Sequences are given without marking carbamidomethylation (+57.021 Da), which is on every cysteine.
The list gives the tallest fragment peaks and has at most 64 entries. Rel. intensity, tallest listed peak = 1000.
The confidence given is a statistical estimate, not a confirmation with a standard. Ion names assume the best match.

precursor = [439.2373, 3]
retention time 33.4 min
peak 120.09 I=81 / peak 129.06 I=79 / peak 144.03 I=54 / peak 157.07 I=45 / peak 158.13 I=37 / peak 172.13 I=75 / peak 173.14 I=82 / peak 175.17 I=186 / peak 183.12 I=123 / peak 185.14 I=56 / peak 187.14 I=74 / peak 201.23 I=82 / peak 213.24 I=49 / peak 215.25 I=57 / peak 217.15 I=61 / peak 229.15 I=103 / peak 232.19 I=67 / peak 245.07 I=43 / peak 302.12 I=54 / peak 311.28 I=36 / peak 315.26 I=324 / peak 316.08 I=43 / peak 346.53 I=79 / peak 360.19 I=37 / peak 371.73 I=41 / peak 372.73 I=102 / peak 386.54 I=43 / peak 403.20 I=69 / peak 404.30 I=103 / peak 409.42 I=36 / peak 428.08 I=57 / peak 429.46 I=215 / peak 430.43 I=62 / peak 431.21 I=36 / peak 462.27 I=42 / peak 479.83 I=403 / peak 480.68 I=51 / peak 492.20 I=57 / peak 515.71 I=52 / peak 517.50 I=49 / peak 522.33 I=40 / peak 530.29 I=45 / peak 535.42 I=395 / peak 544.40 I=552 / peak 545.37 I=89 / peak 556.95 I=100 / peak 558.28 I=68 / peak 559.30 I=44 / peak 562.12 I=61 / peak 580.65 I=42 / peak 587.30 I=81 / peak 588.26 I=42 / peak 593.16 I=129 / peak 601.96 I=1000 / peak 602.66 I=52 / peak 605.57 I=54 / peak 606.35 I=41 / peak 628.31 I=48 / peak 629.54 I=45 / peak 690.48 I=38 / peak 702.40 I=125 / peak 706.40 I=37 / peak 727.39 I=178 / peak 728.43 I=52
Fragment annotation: 175.17 y1, 201.23 a2, 229.15 b2, 232.19 y2, 315.26 y5^2+, 360.19 y3, 372.73 y6^2+, 429.46 y7^2+, 479.83 y8^2+, 535.42 y9-H2O^2+, 544.40 y9^2+, 601.96 y10^2+, 727.39 y6-NH3, 728.43 y6-NH3 iso1
Proposed sequence: LDETIDRIQGR (prob. 99%)
Modified residues: none
Precursor error: +0.7 ppm
Intensity explained: 55%
Bond coverage: 9 of 10
Protein's organism: Methylorubrum extorquens
Observed mass: 1314.690 Da
Order not shown by the fragments: R7-I8

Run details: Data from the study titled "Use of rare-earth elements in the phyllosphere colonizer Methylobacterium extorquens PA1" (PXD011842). In terms of species, the sample is from Methylorubrum extorquens PA1. The sample: strain: PA1; material: bacterial cells. Proteolysis: trypsin. Setup: Orbitrap Fusion, HCD. Fragment m/z values are accurate only to about 0.5.